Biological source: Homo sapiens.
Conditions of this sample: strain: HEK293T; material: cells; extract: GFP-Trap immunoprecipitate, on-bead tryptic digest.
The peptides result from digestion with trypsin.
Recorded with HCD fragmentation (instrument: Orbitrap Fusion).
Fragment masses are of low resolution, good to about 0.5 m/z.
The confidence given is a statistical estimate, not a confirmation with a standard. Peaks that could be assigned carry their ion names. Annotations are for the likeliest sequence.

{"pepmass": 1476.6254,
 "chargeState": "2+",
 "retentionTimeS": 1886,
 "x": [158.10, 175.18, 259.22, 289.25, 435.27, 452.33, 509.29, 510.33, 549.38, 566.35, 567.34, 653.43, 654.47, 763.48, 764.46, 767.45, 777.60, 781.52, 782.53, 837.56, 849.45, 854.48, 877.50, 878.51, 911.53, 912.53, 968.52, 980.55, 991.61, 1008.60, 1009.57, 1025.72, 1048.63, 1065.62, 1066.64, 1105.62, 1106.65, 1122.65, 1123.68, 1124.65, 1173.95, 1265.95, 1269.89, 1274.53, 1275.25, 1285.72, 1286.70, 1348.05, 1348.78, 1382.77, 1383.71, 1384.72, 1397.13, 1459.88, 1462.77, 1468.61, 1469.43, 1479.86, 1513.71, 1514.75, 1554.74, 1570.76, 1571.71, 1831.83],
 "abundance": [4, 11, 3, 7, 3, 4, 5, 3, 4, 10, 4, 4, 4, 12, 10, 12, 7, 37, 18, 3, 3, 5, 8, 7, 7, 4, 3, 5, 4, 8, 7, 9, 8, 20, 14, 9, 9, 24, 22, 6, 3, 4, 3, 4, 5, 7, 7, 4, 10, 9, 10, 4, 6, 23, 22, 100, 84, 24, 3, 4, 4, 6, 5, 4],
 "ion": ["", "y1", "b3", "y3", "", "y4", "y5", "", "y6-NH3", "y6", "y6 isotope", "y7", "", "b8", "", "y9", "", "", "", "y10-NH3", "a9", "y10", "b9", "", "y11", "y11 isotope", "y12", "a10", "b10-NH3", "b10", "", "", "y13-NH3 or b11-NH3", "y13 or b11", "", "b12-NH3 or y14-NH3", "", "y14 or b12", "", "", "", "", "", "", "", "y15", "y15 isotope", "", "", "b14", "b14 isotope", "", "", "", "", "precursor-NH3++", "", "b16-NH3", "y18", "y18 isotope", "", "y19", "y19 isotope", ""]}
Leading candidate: SGNFGGSRNMGGPYGGGNYGPGGSGGSGGYGGR
Reliability: confident
Modified residues: none | Theoretical neutral mass: 2951.2390 Da | Precursor mass error: -0.9 ppm | Matched intensity: 51% | Bond coverage: 17 of 32 | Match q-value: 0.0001 | Order taken from the database: S1-N3, F4-R8, G11-Y14, G16-N18, Y19-P21